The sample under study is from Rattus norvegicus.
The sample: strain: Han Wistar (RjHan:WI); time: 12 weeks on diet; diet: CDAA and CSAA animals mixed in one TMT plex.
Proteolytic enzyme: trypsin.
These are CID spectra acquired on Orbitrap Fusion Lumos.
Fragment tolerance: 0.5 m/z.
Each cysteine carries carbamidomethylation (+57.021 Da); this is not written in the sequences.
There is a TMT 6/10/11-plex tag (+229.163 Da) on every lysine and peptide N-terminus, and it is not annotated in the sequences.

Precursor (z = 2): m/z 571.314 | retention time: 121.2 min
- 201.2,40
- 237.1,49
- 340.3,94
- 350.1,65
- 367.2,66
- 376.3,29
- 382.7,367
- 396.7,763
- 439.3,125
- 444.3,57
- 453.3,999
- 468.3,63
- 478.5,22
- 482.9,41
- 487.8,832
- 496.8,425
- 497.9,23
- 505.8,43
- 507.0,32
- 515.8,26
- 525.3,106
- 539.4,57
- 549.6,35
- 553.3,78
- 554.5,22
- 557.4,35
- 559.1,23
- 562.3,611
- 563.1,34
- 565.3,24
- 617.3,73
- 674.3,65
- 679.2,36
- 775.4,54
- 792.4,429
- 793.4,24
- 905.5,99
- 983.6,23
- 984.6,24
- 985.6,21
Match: HTGPGILSM [75%]; alternatively HTGPGLLSM [20%]
Mass alone cannot separate the I and L versions.
Annotated peaks for the leading candidate:
453.3 b7++
396.7 b6++
562.3 prec-H2O++
792.4 b6
496.8 b8++
525.3 b3
905.5 b7
340.3 b5++
617.3 y6
367.2 b1
674.3 y7
350.1 y3
468.3 b2
237.1 y2
679.2 b5
793.4 b6 M+1